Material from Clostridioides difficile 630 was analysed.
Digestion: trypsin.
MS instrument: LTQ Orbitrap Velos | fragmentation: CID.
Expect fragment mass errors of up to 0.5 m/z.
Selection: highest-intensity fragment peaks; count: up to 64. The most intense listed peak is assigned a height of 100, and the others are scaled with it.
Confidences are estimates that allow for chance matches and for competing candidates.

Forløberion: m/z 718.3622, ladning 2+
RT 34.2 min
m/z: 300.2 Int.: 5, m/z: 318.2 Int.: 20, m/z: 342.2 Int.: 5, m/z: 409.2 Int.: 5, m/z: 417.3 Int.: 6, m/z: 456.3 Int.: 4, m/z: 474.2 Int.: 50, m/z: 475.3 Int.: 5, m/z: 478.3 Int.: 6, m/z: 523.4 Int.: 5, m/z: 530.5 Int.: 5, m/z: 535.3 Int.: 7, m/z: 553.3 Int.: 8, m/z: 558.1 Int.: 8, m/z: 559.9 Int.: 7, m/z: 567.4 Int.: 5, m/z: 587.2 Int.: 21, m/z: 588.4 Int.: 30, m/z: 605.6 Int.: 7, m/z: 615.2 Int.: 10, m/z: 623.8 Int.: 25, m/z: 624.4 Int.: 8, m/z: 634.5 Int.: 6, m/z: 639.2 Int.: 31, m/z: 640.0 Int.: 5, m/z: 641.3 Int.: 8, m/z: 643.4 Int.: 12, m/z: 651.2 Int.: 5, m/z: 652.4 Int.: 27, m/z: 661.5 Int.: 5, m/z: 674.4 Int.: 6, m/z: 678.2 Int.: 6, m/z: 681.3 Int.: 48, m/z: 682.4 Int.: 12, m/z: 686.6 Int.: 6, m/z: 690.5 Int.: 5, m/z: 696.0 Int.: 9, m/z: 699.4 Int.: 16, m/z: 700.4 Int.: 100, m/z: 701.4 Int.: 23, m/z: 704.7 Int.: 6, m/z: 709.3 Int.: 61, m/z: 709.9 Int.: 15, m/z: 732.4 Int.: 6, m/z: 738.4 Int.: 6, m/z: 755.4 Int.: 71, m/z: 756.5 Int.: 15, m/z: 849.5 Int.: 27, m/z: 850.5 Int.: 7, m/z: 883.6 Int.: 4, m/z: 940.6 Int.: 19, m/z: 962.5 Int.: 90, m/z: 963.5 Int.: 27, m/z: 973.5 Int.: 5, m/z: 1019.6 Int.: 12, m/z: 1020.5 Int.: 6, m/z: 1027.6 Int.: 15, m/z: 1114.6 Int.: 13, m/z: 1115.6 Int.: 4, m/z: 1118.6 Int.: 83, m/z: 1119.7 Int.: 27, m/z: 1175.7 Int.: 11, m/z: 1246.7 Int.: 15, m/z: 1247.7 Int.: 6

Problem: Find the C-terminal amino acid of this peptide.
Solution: Asparagine, N.

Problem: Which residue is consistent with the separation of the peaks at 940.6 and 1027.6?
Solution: The peaks are 87.0 apart, matching serine (S) with residue mass 87.0.

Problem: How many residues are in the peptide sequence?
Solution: Length: 16 residues.

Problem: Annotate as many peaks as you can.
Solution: 318.2 = y4 | 417.3 = y5 +V | 474.2 = y6 +G | 587.2 = y7 +I | 755.4 = y9 +PA | 883.6 = y10 +K | 940.6 = y11 +G | 1027.6 = y12 +S | 1114.6 = y13 +S | 639.2 = y14++ +Y | 409.2 = b4 | 553.3 = b6 +SG | 681.3 = b7 +K | 849.5 = b9 +PA | 962.5 = b10 +I | 1019.6 = b11 +G | 1118.6 = b12 +V | 1175.7 = b13 +G | 588.4 = b13++ | 1246.7 = b14 +A | 652.4 = b15++ +G | 300.2 = y4-H2O | 456.3 = y6-H2O | 641.3 = y8-NH3 | 738.4 = y9-NH3 | 478.3 = b5-H2O | 535.3 = b6-H2O | 709.3 = prec-H2O++ | 475.3 = y6 M+1 | 682.4 = b7 M+1 | 756.5 = y9 M+1 | 850.5 = b9 M+1 | 963.5 = b10 M+1 | 1020.5 = b11 M+1 | 1115.6 = y13 M+1 | 1119.7 = b12 M+1 | 1247.7 = b14 M+1

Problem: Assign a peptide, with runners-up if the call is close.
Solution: SAYSSGKPAIGVGAGN
Estimated probability: 99%
Lower-ranked matches: none close

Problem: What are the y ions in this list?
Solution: y4, y5, y6, y7, y9, y10, y11, y12, y13 and y14.